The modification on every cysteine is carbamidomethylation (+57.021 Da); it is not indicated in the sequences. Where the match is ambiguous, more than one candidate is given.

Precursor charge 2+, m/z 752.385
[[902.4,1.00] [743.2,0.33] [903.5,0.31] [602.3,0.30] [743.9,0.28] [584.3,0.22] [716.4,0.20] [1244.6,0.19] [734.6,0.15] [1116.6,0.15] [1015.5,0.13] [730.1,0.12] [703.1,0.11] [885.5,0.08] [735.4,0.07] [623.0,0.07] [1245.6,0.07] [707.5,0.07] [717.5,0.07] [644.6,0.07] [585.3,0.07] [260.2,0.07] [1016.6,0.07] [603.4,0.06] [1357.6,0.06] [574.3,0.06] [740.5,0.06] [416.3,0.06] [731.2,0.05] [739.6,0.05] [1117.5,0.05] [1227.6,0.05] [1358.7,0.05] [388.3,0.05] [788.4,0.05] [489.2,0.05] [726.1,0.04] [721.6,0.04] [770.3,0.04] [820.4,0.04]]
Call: VCQTIWNGEGVIK
Confidence: 0.99
Modifications: only the fixed ones
Theoretical neutral mass: 1502.7551 Da
Cleavages seen: 8 of 12
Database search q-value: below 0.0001
Neutral mass: 1502.755 Da
Order not shown by the fragments: N7-E9, G10-I12
Labelled peaks:
* 416.3 = y_4
* 489.2 = b_4
* 574.3 = a_5
* 584.3 = b_5-H2O
* 602.3 = y_6 or b_5
* 623.0 = y_11++
* 703.1 = y_12++
* 716.4 = y_7
* 717.5 = y_7 M+1
* 743.2 = precursor-H2O++
* 770.3 = b_6-H2O
* 788.4 = b_6
* 885.5 = y_8-NH3 or b_7-NH3
* 902.4 = y_8
* 903.5 = y_8 M+1
* 1015.5 = y_9
* 1016.6 = y_9 M+1
* 1116.6 = y_10
* 1244.6 = b_11 or y_11
* 1357.6 = b_12
* 1358.7 = b_12 M+1

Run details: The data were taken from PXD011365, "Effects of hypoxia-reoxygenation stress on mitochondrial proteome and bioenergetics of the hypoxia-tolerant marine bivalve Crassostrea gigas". The biological source of the sample is Magallana gigas. The sample was digested using trypsin. The fragment scans are low resolution (about ±0.5 m/z).